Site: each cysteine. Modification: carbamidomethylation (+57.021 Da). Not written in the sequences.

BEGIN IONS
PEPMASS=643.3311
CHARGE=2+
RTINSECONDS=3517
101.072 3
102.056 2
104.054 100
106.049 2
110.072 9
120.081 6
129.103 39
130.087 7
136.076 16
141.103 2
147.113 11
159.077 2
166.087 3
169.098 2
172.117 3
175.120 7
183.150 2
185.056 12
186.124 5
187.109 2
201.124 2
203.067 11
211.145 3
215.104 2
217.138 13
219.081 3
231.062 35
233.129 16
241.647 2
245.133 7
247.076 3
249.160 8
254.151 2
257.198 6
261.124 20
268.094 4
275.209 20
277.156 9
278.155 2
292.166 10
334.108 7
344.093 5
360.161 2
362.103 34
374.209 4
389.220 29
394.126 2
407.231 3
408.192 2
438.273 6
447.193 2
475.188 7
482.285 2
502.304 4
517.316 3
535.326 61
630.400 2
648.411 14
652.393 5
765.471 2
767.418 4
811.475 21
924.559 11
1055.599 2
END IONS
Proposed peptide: DDMLYLPYKK (very strong)
Mods: none | Molecular formula: C60H92N12O17S | Monoisotopic mass: 1284.6424 Da | Precursor error: +4.1 ppm | Share of listed intensity explained: 85% | Bond coverage: 8 of 9 | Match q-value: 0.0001 | Protein: Hypothetical (Triheme) protein (KsCSTR_28140, Q1Q0T9) | Location: 225-234 | Neutral mass: 1284.648 Da | Stretches of unproven order: none
Marked peaks:
104.054  imm M
129.103  y1-H2O
130.087  y1-NH3
136.076  imm Y
147.113  y1
183.150  internal LP-CO
203.067  a2
211.145  internal LP
217.138  internal ML-CO
219.081  internal DM-CO
231.062  b2
233.129  internal PY-CO
245.133  internal ML
247.076  internal DM
249.160  internal LY-CO
257.198  y2-H2O
261.124  internal PY
275.209  y2
277.156  internal LY
292.166  internal YK
334.108  a3
344.093  b3-H2O
360.161  internal DML
362.103  b3
374.209  internal YLP
389.220  internal PYK
438.273  y3
447.193  a4
475.188  b4
502.304  internal LPYK
517.316  y4-H2O
535.326  y4
648.411  y5
811.475  y6
924.559  y7
1055.599  y8

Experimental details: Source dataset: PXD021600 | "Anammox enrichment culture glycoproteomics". Species listed for the study: Candidatus Kuenenia stuttgartensis and Candidatus Brocadia sapporoensis. The sample: material: enrichment culture biomass. Digestion protease: trypsin. Instrument and fragmentation method: Q Exactive, HCD.